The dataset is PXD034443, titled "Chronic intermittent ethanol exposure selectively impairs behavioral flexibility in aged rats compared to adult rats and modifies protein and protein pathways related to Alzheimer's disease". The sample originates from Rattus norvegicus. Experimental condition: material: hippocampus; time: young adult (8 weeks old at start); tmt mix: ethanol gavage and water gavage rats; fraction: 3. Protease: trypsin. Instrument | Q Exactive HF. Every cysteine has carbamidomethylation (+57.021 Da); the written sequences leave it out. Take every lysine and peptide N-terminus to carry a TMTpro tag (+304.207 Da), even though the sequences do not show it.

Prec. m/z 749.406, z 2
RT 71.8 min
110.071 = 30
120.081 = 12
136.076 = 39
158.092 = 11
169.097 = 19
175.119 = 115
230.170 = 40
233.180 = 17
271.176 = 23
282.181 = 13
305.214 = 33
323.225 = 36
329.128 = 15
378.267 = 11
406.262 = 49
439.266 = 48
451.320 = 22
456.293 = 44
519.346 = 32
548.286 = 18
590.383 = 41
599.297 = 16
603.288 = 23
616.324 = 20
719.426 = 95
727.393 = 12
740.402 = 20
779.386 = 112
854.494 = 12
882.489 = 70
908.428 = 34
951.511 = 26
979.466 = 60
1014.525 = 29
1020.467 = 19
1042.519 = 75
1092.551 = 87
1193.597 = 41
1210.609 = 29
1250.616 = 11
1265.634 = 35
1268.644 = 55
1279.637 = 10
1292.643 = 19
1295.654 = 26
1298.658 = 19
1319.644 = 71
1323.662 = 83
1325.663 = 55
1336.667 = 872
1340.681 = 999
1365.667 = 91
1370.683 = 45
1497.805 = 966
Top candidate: TLAEYCPALR
Assignment confidence: 0.99
Modifications: only the fixed ones | Formula: C60[13C]7H109N15[15N]2O19S | Monoisotopic mass: 1496.7982 Da | Explained intensity: 44% | Bond coverage: 8 of 9 | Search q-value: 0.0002 | Protein match: F-box/LRR-repeat protein 15 (Fbxl15, D4ABB4) | Species: Rattus norvegicus | Precursor neutral mass: 1496.797 Da | Order not fixed by the main ion series: P7-A8
Marked peaks: 136.076 = Imm-Y | 158.092 = y1-NH3+ | 175.119 = y1+ | 271.176 = y2-NH3+ | 282.181 = internal PAL | 305.214 = tag ion | 329.128 = internal CPA | 378.267 = a1+ | 406.262 = b1+ | 439.266 = y4-NH3+ | 456.293 = y4+ | 519.346 = b2+ | 590.383 = b3+ | 599.297 = y5-NH3+ | 616.324 = y5+ | 719.426 = b4+ | 740.402 = precursor-H2O++ | 779.386 = y6+ | 854.494 = a5+ | 882.489 = b5+ | 908.428 = y7+ | 979.466 = y8+ | 1014.525 = a6+ | 1042.519 = b6+ | 1092.551 = y9+ | 1210.609 = b8+ | 1497.805 = precursor+